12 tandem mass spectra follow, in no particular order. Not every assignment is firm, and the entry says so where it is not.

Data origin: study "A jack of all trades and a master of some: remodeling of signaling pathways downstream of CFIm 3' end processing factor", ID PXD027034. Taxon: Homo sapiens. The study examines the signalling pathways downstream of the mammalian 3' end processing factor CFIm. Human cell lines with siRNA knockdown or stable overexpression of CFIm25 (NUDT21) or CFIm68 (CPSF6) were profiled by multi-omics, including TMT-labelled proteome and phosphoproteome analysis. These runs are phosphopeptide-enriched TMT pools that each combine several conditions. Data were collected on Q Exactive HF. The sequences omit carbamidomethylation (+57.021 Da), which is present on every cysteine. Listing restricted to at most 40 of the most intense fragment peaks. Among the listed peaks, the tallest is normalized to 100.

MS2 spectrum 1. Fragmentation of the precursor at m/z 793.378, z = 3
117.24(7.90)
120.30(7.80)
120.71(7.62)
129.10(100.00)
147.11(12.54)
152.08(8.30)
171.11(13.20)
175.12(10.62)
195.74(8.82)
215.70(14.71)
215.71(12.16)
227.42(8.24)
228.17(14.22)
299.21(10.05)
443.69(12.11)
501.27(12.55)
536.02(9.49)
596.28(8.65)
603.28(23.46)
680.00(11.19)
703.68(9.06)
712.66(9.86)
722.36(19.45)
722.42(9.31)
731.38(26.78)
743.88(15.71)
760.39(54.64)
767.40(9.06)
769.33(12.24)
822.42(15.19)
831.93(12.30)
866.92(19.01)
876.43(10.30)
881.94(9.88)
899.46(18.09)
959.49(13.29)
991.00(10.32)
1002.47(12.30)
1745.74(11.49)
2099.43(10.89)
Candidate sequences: none found

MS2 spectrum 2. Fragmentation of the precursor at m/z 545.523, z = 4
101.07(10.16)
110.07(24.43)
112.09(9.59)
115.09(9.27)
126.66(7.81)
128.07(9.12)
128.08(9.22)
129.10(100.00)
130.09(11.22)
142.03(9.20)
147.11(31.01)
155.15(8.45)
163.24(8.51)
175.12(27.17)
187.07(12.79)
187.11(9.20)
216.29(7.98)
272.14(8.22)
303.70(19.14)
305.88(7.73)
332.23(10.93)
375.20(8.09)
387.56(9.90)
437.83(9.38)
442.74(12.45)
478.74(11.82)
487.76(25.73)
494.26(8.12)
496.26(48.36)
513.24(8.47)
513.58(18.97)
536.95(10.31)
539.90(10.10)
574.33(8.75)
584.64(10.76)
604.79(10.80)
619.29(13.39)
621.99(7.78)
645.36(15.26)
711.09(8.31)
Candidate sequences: no confident match

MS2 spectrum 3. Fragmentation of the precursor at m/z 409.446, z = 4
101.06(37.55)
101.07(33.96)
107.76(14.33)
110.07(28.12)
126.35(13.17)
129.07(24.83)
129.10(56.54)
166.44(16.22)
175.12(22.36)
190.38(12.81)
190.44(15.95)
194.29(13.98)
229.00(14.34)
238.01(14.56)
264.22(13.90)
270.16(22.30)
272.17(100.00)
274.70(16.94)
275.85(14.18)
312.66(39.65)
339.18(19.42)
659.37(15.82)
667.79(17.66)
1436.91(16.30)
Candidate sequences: no confident match

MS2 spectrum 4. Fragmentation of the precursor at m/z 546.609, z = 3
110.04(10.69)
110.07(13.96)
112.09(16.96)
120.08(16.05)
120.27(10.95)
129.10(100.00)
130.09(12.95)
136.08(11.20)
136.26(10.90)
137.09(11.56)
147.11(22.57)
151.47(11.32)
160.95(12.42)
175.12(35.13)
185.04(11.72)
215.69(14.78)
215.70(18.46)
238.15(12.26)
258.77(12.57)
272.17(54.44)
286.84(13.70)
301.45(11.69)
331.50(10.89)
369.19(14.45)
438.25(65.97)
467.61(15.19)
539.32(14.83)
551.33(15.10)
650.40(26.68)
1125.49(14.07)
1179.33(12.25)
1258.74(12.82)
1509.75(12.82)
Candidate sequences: no reliable match

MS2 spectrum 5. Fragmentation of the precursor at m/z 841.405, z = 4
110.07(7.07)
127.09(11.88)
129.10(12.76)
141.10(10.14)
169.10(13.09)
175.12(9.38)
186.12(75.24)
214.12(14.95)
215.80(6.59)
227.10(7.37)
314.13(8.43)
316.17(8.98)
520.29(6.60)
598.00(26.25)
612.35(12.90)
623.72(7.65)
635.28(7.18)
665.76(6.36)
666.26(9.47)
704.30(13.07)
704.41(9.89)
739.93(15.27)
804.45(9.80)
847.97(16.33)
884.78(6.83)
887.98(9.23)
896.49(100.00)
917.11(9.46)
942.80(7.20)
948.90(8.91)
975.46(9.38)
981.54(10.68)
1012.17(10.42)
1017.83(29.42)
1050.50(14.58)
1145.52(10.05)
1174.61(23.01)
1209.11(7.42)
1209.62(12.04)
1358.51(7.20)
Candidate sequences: unknown

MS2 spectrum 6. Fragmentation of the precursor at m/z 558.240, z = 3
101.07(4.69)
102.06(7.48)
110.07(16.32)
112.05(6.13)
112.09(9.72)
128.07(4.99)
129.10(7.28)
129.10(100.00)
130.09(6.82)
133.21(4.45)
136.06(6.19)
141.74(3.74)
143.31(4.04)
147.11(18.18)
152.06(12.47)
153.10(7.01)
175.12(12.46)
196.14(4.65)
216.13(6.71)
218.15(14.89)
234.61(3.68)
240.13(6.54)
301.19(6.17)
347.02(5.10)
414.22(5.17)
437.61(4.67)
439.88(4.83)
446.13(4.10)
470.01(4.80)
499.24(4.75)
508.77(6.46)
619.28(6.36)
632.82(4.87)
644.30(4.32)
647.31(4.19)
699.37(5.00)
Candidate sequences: unknown

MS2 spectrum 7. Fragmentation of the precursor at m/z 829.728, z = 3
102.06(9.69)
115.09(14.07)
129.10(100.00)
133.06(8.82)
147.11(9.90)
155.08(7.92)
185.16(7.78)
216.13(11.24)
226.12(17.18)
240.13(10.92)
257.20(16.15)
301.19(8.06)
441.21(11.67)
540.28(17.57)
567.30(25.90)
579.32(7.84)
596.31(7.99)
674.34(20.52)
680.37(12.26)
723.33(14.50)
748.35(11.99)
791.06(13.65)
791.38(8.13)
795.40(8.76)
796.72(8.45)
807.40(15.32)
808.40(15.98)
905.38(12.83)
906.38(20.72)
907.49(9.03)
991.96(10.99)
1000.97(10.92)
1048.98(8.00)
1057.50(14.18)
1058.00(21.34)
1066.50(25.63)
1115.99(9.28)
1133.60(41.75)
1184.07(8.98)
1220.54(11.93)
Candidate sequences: no reliable match

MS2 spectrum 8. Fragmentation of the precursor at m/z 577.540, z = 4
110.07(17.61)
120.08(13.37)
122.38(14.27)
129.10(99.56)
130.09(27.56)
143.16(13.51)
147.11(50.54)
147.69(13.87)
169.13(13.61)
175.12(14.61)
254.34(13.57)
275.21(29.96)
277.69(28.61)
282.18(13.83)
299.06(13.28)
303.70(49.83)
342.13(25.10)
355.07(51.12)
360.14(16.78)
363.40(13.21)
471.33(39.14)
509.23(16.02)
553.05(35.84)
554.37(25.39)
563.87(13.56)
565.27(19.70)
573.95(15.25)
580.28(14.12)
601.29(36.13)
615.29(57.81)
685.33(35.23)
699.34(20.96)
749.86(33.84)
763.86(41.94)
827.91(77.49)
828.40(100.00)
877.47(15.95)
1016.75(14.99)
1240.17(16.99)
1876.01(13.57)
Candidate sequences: unidentified

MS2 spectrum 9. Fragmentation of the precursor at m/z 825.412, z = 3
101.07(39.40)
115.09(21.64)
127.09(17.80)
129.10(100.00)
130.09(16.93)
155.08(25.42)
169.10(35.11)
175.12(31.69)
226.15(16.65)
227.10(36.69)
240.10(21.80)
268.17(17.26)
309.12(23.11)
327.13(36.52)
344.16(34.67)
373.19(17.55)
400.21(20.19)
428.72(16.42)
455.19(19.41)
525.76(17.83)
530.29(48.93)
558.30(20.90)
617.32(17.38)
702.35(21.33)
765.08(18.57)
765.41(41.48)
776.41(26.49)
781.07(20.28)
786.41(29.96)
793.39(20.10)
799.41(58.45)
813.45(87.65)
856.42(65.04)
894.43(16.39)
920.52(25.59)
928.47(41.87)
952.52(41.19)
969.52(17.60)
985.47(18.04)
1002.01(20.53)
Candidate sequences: unidentified

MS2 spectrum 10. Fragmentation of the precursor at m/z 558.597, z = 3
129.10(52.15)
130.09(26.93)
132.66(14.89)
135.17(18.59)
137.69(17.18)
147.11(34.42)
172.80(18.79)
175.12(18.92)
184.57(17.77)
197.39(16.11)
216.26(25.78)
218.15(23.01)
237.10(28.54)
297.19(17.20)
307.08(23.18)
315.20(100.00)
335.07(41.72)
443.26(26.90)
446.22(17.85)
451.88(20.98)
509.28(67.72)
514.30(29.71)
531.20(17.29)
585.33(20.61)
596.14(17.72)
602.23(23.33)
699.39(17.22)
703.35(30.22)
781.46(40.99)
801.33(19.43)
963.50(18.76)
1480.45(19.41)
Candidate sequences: no confident match

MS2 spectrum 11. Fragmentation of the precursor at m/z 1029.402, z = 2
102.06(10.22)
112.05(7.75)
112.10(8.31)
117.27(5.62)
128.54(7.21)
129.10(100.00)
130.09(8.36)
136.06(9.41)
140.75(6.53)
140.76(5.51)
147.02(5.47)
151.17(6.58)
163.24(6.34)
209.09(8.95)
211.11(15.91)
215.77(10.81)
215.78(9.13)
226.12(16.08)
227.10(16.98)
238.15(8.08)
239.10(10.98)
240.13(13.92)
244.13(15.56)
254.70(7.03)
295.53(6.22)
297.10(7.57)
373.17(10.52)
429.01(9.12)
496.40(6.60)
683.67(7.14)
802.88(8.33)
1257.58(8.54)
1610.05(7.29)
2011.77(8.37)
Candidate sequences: unassigned

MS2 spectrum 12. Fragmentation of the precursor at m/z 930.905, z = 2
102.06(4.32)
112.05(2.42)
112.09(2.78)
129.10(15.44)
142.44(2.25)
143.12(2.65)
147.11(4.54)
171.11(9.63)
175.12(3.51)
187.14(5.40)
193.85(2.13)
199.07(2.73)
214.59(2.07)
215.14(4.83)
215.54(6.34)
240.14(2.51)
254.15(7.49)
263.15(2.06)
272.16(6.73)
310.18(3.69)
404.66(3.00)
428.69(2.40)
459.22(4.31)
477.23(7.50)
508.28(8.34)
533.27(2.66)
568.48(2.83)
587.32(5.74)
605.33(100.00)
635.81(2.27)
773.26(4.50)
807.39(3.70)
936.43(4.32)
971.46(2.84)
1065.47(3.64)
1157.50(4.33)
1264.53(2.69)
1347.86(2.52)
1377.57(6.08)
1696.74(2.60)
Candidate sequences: unassigned